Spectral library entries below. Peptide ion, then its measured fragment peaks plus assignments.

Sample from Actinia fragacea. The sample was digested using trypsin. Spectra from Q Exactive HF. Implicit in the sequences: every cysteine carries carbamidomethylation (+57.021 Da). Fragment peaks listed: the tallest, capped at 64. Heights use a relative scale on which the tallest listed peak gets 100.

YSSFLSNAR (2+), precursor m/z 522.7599
mz[110.07]=8
mz[115.09]=6
mz[120.08]=21 "imm. F"
mz[129.10]=16
mz[130.09]=5
mz[136.08]=100 "imm. Y"
mz[141.10]=5
mz[147.11]=10
mz[158.09]=5 "y1-NH3"
mz[159.09]=28
mz[169.10]=5
mz[175.12]=19 "y1"
mz[176.11]=5
mz[178.09]=6
mz[183.15]=5
mz[185.16]=24
mz[186.09]=12 "int. NA"
mz[186.12]=7
mz[193.10]=5
mz[201.12]=11 "int. LS"
mz[207.11]=8 "int. SF-CO"
mz[213.16]=21
mz[221.09]=12
mz[223.11]=25 "a2"
mz[227.10]=5
mz[233.09]=10 "b2-H2O"
mz[235.11]=5 "int. SF"
mz[248.16]=10
mz[251.10]=8 "b2"
mz[261.16]=11
mz[296.16]=6
mz[316.13]=5
mz[320.12]=6 "b3-H2O"
mz[320.16]=5
mz[360.20]=16 "y3"
mz[365.18]=10
mz[380.20]=6
mz[380.70]=14
mz[410.20]=6
mz[420.22]=5
mz[447.23]=28 "y4"
mz[475.22]=12
mz[526.25]=6
mz[533.30]=10
mz[560.31]=26 "y5"
mz[588.31]=21
mz[625.32]=8
mz[662.34]=5
mz[663.35]=7
mz[707.38]=16 "y6"
mz[717.35]=21
mz[720.37]=5
mz[724.39]=8
mz[759.40]=9
mz[760.40]=27
mz[794.41]=40 "y7"
mz[796.38]=9
mz[830.44]=14
mz[831.44]=25
mz[833.45]=6
mz[880.48]=5
mz[881.44]=24 "y8"
mz[903.43]=9
mz[930.51]=5
Probability: 99%